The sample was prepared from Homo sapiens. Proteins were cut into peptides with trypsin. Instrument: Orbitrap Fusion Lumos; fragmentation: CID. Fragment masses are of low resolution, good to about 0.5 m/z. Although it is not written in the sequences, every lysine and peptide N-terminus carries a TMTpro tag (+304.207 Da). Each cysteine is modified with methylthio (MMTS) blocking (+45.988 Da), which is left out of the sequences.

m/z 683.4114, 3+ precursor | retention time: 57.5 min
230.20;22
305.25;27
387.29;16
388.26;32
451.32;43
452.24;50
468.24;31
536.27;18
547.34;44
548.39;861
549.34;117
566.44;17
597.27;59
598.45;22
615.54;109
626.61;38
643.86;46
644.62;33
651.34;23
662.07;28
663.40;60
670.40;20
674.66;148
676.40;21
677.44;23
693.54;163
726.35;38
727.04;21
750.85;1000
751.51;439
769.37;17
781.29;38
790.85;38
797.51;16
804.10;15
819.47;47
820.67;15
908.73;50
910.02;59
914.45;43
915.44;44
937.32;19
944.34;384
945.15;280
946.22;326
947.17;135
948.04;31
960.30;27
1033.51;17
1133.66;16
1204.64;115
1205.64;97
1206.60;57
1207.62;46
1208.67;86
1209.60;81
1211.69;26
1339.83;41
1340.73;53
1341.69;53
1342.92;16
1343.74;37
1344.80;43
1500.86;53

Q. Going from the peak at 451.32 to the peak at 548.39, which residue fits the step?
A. The observed gap, 97.07, agrees with the residue mass of proline (P), 97.05.

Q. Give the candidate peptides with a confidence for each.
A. YESLKGVDPK, 99%

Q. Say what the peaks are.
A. {"451.32": "y(1)", "548.39": "y(2)", "663.40": "y(3)", "819.47": "y(5)", "626.61": "y(6)(2+)", "468.24": "b(1)", "597.27": "b(2)", "797.51": "b(4)", "615.54": "b(5)(2+)", "643.86": "b(6)(2+)", "693.54": "b(7)(2+)", "1500.86": "b(8)", "750.85": "b(8)(2+)", "674.66": "y(7)-17(2+)", "1211.69": "b(5)-18", "677.44": "precursor-18(3+)", "549.34": "y(2) M+1", "598.45": "b(2) M+1"}

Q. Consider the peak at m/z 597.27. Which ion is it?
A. m/z 597.27 is assigned as b(2), that is, the first 2 residues (YE), charge 1+.

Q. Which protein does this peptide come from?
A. Large ribosomal subunit protein eL29 (RPL29, P47914), residues 29 to 38.

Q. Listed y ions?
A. y1, y2, y3, y5 and y6.